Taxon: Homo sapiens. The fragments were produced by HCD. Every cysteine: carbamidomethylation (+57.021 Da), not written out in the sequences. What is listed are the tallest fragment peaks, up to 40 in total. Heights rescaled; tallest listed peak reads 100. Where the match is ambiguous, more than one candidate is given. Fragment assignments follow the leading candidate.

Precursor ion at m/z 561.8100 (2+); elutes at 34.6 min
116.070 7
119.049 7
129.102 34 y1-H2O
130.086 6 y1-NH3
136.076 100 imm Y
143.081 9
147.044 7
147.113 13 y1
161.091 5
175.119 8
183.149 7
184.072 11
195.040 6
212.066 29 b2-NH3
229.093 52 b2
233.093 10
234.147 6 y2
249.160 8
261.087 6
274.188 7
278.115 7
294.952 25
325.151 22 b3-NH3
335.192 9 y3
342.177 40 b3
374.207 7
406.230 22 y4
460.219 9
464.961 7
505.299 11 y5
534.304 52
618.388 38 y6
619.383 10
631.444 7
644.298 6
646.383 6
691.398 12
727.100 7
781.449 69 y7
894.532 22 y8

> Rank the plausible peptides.
NNLYLVATSK (0.99)

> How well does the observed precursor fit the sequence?
With a calculated m/z of 561.8113, the error comes to -2.3 ppm.

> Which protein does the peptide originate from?
AP-1 complex subunit mu-1 (AP1M1, Q9BXS5), residues 63 to 72.

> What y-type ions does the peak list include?
y1, y2, y3, y4, y5, y6, y7 and y8.

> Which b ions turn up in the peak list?
b2 and b3.